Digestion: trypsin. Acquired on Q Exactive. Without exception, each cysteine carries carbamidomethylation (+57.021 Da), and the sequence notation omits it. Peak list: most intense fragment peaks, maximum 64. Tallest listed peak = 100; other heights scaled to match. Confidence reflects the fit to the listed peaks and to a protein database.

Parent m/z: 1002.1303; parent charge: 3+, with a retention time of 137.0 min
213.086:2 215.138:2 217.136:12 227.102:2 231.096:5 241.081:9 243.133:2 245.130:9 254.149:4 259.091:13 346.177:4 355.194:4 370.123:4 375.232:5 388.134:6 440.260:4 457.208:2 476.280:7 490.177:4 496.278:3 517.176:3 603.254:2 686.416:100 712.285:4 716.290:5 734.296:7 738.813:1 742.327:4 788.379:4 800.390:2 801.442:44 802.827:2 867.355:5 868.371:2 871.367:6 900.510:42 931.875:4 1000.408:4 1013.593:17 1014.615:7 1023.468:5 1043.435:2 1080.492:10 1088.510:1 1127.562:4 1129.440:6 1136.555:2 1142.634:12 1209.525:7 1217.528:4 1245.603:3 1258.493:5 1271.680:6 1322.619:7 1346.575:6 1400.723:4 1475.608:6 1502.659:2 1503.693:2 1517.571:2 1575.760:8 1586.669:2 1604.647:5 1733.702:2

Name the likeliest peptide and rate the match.
MLTESGDPEKEEEEEEELVDPLTTVR
Conf.: firm, 99%

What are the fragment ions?
- 213.086: internal DP
- 215.138: internal LT
- 217.136: a2
- 227.102: internal PE
- 231.096: internal TE
- 241.081: internal EE-H2O
- 243.133: internal EL
- 245.130: b2
- 259.091: internal EE
- 346.177: b3
- 355.194: internal PEK
- 370.123: internal EEE-H2O
- 375.232: y3
- 388.134: internal EEE
- 457.208: b4-H2O
- 476.280: y4
- 517.176: internal EEEE
- 686.416: y6
- 716.290: b7-H2O
- 734.296: b7
- 801.442: y7
- 802.827: b14++
- 867.355: b15++
- 900.510: y8
- 931.875: b16++
- 1013.593: y9
- 1142.634: y10
- 1217.528: b11
- 1271.680: y11
- 1346.575: b12
- 1400.723: y12
- 1475.608: b13
- 1586.669: b14-H2O
- 1604.647: b14
- 1733.702: b15